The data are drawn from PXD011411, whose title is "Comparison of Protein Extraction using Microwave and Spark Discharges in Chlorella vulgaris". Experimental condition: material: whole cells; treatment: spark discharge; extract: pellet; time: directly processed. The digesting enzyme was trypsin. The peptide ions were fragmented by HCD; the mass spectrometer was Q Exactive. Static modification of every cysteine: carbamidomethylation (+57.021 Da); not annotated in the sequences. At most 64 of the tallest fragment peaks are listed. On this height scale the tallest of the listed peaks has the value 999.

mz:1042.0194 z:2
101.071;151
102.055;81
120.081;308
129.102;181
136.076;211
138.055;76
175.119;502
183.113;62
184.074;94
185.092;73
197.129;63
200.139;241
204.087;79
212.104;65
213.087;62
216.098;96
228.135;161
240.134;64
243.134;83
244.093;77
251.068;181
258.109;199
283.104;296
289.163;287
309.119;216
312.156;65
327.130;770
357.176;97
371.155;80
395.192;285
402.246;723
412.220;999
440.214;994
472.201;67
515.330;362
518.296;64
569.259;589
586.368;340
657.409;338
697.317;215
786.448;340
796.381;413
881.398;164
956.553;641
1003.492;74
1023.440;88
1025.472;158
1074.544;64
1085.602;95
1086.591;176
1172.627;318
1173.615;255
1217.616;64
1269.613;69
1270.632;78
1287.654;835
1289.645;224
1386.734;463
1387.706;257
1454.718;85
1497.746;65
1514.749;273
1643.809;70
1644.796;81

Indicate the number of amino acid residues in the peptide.
19 residues long.

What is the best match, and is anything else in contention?
1. [-17.0265]-QTNIEQVDSEGLEAAILNR | very strong, 99%

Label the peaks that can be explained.
ion	m/z
imm(Q)	101.071
imm(E)	102.055
y1	175.119
a2	185.092
int. NI-CO	200.139
b2	213.087
int. TN	216.098
int. NI	228.135
int. IE	243.134
int. EQ	258.109
y2	289.163
b3-H2O	309.119
b3	327.130
int. NIE	357.176
y3	402.246
a4	412.220
b4	440.214
int. EQVD	472.201
y4	515.330
b5	569.259
y5	586.368
y6	657.409
b6	697.317
y7	786.448
b7	796.381
y9	956.553
y10	1085.602
y11	1172.627
y12-NH3	1270.632
y12	1287.654
y13	1386.734
y14-NH3	1497.746

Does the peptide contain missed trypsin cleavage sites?
It has none.

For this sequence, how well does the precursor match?
A theoretical m/z of 1042.0187 puts the error at +0.6 ppm.

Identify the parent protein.
Thioredoxin domain-containing protein (D9Q98_002809, A0A9D4TTY6), residues 54 to 72.

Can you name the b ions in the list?
b2, b3, b4, b5, b6 and b7.